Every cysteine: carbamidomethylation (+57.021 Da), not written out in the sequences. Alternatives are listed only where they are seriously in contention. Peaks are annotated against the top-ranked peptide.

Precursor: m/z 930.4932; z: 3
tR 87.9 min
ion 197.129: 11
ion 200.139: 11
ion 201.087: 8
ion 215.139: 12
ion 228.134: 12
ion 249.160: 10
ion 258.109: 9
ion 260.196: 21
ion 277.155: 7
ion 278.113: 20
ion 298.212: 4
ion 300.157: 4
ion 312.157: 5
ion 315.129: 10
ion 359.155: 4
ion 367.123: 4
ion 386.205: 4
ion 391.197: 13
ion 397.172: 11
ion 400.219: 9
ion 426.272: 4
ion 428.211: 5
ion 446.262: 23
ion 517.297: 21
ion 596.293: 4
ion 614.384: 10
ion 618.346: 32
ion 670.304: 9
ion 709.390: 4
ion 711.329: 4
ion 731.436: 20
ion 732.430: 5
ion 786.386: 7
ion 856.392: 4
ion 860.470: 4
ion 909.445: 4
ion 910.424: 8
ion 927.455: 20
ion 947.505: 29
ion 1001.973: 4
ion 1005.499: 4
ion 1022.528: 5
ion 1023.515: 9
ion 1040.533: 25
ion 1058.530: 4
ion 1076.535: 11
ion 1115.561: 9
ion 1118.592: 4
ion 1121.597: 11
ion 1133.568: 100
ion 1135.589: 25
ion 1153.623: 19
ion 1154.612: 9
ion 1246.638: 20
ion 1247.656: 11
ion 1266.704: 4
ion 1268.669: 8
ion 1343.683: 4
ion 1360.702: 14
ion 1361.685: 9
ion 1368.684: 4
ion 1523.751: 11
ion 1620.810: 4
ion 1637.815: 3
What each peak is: 197.129 = internal LT-H2O | 200.139 = internal LN-CO | 201.087 = internal AE | 215.139 = internal LT | 228.134 = internal LN | 249.160 = internal LY-CO | 258.109 = internal GAE | 260.196 = y2 | 277.155 = internal LY | 278.113 = internal YN | 298.212 = internal ALL | 300.157 = internal IGE | 315.129 = b4 | 359.155 = internal TAGE | 386.205 = internal SVQA | 391.197 = internal LYN | 400.219 = a5 | 426.272 = internal QALL | 428.211 = b5 | 446.262 = y4 | 517.297 = y5 | 618.346 = y6 | 711.329 = b8-NH3 | 731.436 = y7 | 860.470 = y8 | 909.445 = b10-H2O | 910.424 = b10-NH3 | 927.455 = b10 | 947.505 = y9 | 1022.528 = b11-H2O | 1023.515 = b11-NH3 | 1040.533 = b11 | 1058.530 = y10-H2O | 1076.535 = y10 | 1115.561 = y11-H2O | 1133.568 = y11 | 1135.589 = b12-H2O | 1153.623 = b12 | 1246.638 = y12 | 1266.704 = b13 | 1343.683 = y13-NH3 | 1360.702 = y13 | 1523.751 = y14
Suggested sequence: GGAELNSVQALLLYNIGESELTAGELK
Match confidence: 99%
Alternative assignments: -
PTMs: none
Mass error: +3.0 ppm
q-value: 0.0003

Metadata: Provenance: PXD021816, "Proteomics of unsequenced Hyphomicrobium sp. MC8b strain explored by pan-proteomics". The material is from Hyphomicrobium sp. MC8b. The sample: strain: MC8b; material: cells; medium: mineral minimal medium; time: exponential phase; genome: PRJEB40967. The enzyme used for digestion was trypsin. Run on Q Exactive HF.